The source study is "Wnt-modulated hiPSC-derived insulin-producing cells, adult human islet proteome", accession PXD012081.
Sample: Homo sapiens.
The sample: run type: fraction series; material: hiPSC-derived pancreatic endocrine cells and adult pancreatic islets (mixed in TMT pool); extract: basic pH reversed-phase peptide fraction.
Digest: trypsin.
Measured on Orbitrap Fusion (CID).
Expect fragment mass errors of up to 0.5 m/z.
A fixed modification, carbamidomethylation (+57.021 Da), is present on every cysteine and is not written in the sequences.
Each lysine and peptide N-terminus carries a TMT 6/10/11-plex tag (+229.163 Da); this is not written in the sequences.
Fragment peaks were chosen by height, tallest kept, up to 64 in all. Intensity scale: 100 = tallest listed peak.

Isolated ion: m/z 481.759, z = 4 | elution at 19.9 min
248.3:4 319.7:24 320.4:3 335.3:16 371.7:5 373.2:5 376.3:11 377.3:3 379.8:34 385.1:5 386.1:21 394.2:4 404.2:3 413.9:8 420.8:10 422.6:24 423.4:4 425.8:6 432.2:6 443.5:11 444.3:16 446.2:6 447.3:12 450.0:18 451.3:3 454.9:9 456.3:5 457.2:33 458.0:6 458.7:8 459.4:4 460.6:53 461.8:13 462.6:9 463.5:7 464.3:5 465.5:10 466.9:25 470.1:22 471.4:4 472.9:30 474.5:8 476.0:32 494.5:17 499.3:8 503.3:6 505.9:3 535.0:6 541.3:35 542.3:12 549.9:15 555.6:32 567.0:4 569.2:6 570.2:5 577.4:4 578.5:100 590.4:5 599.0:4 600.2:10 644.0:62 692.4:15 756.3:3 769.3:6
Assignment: VDPPMGEEGNHKR
Certainty: high
Monoisotopic mass: 1923.0038 Da; Cleavages seen: 7 of 12; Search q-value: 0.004; Organism: Homo sapiens; Precursor neutral mass: 1923.007 Da; Order taken from the database: V1-D2, G9-N10, H11-R13
Peak labels:
248.3 4 ?
319.7 24 ?
320.4 3 ?
335.3 16 y3++
371.7 5 ?
373.2 5 ?
376.3 11 ?
377.3 3 ?
379.8 34 ?
385.1 5 ?
386.1 21 y8+++
394.2 4 ?
404.2 3 ?
413.9 8 b6++
420.8 10 y5++
422.6 24 ?
423.4 4 ?
425.8 6 ?
432.2 6 ?
443.5 11 ?
444.3 16 b2+
446.2 6 ?
447.3 12 ?
450.0 18 ?
451.3 3 ?
454.9 9 ?
456.3 5 ?
457.2 33 ?
458.0 6 ?
458.7 8 ?
459.4 4 ?
460.6 53 ?
461.8 13 ?
462.6 9 ?
463.5 7 ?
464.3 5 ?
465.5 10 ?
466.9 25 ?
470.1 22 ?
471.4 4 ?
472.9 30 ?
474.5 8 ?
476.0 32 ?
494.5 17 y11+++
499.3 8 ?
503.3 6 ?
505.9 3 ?
535.0 6 ?
541.3 35 b3+
542.3 12 b3+ iso1
549.9 15 y7++
555.6 32 ?
567.0 4 ?
569.2 6 ?
570.2 5 ?
577.4 4 ?
578.5 100 y8++
590.4 5 ?
599.0 4 ?
600.2 10 ?
644.0 62 y9++
692.4 15 y10++
756.3 3 ?
769.3 6 b5+